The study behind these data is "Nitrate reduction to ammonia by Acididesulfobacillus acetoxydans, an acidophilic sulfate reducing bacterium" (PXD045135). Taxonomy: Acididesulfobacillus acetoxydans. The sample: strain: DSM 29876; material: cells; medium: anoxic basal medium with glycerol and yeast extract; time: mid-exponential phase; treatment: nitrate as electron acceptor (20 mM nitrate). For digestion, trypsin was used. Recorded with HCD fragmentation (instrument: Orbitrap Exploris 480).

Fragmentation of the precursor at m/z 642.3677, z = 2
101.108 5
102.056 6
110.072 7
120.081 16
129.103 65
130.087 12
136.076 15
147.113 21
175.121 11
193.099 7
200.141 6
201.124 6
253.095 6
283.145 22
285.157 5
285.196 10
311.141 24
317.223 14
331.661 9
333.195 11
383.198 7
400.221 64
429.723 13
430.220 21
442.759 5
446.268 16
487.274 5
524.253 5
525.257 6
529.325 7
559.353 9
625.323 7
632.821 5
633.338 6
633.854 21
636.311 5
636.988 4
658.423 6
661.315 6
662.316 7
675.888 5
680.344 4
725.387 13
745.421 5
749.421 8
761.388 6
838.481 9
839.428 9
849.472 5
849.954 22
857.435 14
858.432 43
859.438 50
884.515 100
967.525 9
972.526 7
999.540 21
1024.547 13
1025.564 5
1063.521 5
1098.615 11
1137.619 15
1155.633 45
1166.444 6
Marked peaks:
ion	m/z
y1	147.113
y3	317.223
y4	446.268
y5	559.353
y6	658.423
y8	884.515
y8 2+	442.759
y9	999.540
y10	1098.615
y11	1155.633
b3	285.196
b4	400.221
b7	725.387
b8	838.481
b9	967.525
b10	1024.547
b11	1137.619
y1-H2O	129.103
y1-NH3	130.087
b4-NH3	383.198
a1	101.108
prec-NH3 2+	633.854
int. PEVIEG	625.323
imm. E	102.056
Plausible peptides:
#1 KGVDPEVIEGLK, probability 99%
Chemical formula: C57H98N14O19 | Mass error: +5.9 ppm | Matched intensity: 54% | Bond coverage: 10 of 11 | Source protein: Ferritin- like diiron domain protein (DEACI_0288, A0A8S0WDX7) | Protein positions: 52-63 | Observed mass: 1282.721 Da